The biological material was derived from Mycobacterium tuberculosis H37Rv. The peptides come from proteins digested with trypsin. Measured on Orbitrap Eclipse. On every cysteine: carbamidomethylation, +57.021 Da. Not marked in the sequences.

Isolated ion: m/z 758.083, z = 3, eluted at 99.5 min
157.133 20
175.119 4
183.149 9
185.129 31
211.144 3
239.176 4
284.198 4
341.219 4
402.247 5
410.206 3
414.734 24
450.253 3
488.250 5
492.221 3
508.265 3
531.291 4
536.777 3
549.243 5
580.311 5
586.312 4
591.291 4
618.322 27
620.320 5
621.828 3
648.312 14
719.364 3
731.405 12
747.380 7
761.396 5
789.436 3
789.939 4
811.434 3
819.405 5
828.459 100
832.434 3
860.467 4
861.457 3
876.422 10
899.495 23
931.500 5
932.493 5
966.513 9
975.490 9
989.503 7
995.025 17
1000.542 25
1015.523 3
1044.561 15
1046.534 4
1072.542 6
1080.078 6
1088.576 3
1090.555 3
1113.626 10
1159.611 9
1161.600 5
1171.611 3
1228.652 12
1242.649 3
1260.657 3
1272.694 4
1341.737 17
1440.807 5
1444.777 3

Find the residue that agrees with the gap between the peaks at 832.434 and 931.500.
The separation is 99.066, consistent with valine (V) at residue mass 99.068.

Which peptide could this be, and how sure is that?
IAVGPDAAHVLDITAPISENIR (near certain, 99%)

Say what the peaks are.
a2 = 157.133, y1 = 175.119, internal PI-CO = 183.149, b2 = 185.129, internal PI = 211.144, b3 = 284.198, b4 = 341.219, y3 = 402.247, y7 2+ = 414.734, y8 2+ = 450.253, internal PDAAH = 492.221, y4 = 531.291, b12 2+ = 580.311, internal PDAAHV = 591.291, y5 = 618.322, y6 = 731.405, y14 2+ = 789.436, y14 2+ iso1 = 789.939, y7-NH3 = 811.434, y7 = 828.459, b9 = 832.434, y16 2+ = 860.467, y8 = 899.495, b10 = 931.500, y18 2+ = 966.513, y19 2+ = 995.025, y9 = 1000.542, y20 2+ = 1044.561, y21 2+ = 1080.078, y10 = 1113.626, b12 = 1159.611, y11 = 1228.652, b13 = 1272.694, y12 = 1341.737, y13 = 1440.807, b15 = 1444.777